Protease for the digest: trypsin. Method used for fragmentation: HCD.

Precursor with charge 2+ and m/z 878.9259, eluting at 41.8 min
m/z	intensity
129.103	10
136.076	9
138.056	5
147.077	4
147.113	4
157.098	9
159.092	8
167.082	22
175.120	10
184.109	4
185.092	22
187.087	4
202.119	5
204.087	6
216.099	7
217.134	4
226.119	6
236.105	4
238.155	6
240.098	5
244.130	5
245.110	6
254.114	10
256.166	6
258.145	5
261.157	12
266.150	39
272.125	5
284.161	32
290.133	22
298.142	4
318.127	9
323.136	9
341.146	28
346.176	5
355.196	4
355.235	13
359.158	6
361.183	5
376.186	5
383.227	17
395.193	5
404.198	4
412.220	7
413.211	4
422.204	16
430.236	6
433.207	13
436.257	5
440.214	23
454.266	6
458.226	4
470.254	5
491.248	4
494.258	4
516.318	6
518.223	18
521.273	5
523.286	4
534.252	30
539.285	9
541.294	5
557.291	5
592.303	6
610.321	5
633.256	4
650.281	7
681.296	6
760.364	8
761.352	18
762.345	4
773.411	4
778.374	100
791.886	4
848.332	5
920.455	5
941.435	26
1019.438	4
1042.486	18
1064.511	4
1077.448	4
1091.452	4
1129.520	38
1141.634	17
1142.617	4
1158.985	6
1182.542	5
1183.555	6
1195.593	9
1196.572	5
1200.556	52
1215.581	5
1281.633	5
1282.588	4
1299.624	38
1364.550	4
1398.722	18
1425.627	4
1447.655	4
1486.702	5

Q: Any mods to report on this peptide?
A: No.

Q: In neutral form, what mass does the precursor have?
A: Neutral mass = 2 × (m/z − 1.00728) = 1755.837 Da.

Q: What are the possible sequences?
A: SSPSVVASTYPFTGDNK
Chance of being right: 99%
Alternative assignments: none in contention

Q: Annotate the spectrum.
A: 778.374 = y7; 1200.556 = y11; 266.150 = internal-PSV-18; 1129.520 = y10; 1299.624 = y12; 284.161 = internal-PSV; 534.252 = y5; 341.146 = b4-18; 941.435 = y8; 440.214 = b5-18; 167.082 = internal-SP-18; 185.092 = internal-SP; 761.352 = y7-17; 1042.486 = y9; 518.223 = internal-PFTGD; 383.227 = internal-PSVV; 433.207 = y4; 261.157 = y2; 254.114 = b3-18; 129.103 = y1-18; 136.076 = imm. Y; 157.098 = internal-SP-28; 539.285 = b6-18; 760.364 = y7-18; 454.266 = internal-PSVVA; 1183.555 = y11-18 M+1; 359.158 = b4; 376.186 = y3; 1182.542 = y11-18; 272.125 = b3; 244.130 = a3; 346.176 = internal-PFT; 610.321 = b7-18; 557.291 = b6; 258.145 = internal-VAS; 458.226 = b5; 791.886 = y15^2; 147.113 = y1; 1282.588 = y12-17; 147.077 = a2